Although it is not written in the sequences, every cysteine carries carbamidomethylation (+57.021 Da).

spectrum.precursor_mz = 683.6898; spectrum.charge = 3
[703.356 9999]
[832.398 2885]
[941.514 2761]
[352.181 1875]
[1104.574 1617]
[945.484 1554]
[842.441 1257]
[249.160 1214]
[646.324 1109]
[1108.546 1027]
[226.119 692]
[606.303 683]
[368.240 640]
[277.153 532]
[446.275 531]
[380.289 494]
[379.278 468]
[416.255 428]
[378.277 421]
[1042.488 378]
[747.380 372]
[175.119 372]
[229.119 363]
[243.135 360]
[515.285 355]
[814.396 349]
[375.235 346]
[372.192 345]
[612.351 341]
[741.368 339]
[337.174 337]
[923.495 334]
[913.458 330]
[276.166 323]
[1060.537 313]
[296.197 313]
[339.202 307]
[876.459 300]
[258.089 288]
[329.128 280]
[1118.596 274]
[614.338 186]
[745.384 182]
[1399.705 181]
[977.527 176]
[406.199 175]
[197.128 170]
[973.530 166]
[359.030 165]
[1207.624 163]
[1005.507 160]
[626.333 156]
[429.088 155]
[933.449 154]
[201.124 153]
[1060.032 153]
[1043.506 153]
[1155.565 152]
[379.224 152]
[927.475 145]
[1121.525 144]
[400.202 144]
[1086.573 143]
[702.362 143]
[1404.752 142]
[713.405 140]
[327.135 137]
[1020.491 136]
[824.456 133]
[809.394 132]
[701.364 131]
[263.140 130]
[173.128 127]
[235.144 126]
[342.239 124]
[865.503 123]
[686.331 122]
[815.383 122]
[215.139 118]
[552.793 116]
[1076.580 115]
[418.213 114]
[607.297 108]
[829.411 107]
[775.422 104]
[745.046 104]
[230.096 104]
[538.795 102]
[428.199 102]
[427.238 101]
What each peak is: 175.119 (y1) | 276.166 (y2) | 375.235 (y3) | 446.275 (y4) | 606.303 (y5) | 703.356 (y6) | 352.181 (y6^2) | 832.398 (y7) | 945.484 (y8) | 1108.546 (y9) | 1207.624 (y10) | 229.119 (b2) | 515.285 (b5) | 646.324 (b6) | 372.192 (b7^2) | 842.441 (b8) | 941.514 (b9) | 1104.574 (b10) | 552.793 (b10^2) | 686.331 (y6-NH3) | 814.396 (y7-H2O) | 927.475 (y8-H2O) | 923.495 (b9-H2O) | 1086.573 (b10-H2O) | 201.124 (a2) | 1076.580 (a10) | 197.128 (internal PV) | 215.139 (internal LE-CO) | 230.096 (internal PC-CO) | 235.144 (internal VY-CO) | 243.135 (internal LE) | 249.160 (internal YL-CO) | 258.089 (internal PC) | 263.140 (internal VY) | 277.153 (internal YL) | 296.197 (internal PVV) | 329.128 (internal PCA) | 406.199 (internal YLE) | 418.213 (internal TGKM) | 427.238 (internal MPVV) | 428.199 (internal PCAV)
Likeliest peptide: LDTGKMPVVYLEPCAVTR
Certainty: confident
Mods: only the fixed ones; Chemical formula: C90H149N23O27S2; Mass error: +2.0 ppm; Backbone bonds with an ion: 14 of 17; Stretches of unproven order: L1-D2, T3-K5

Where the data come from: The origin of the sample is Homo sapiens. Sample conditions: strain: U2OS; treatment: hydroxyurea; time: 2 h; extract: His10-SUMO-2 conjugate purification (denaturing). Protein digestion was performed with trypsin. Fragmentation used: HCD.